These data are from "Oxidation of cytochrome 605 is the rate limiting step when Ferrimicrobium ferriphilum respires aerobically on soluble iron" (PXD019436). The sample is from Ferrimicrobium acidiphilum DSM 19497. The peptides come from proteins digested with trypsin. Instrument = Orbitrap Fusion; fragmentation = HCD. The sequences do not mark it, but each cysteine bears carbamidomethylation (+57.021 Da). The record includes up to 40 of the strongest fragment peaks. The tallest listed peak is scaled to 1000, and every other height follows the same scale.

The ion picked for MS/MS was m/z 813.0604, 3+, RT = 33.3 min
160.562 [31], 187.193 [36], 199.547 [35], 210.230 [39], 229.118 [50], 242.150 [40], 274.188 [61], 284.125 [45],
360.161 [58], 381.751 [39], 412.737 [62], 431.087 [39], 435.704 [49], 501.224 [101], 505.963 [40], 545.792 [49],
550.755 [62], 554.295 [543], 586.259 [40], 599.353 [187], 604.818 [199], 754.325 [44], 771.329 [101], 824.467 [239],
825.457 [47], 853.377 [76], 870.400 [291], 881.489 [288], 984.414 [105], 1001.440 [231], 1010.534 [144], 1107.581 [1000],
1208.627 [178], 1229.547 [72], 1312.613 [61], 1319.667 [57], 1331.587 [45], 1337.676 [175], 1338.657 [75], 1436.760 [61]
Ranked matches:
#1 LQDNDGGAVMVETPEGPQPVEVR (secure, 99%)
PTMs: none; Elemental formula: C102H165N29O38S; Precursor error: +0.1 ppm; Matched intensity: 82%; From protein: Uncharacterized protein (FEAC_01460, A0A0D8FYK0); Organism: Ferrimicrobium acidiphilum; Measured neutral mass: 2436.159 Da; Specificity: one end was not made by the enzyme; Order taken from the database: L1-Q2, D3-A8, P17-Q18, P19-E21, V22-R23
Explained peaks:
internal-VE	229.118
b2+	242.150
y2+	274.188
internal-PEG	284.125
internal-MVE	360.161
y7++	412.737
y10++	554.295
y5+	599.353
y11++	604.818
b8+	771.329
y7+	824.467
b9-NH3+	853.377
b9+	870.400
y8+	881.489
b10-NH3+	984.414
b10+	1001.440
y9+	1010.534
y10+	1107.581
y11+	1208.627
b12+	1229.547
y12-H2O+	1319.667
y12+	1337.676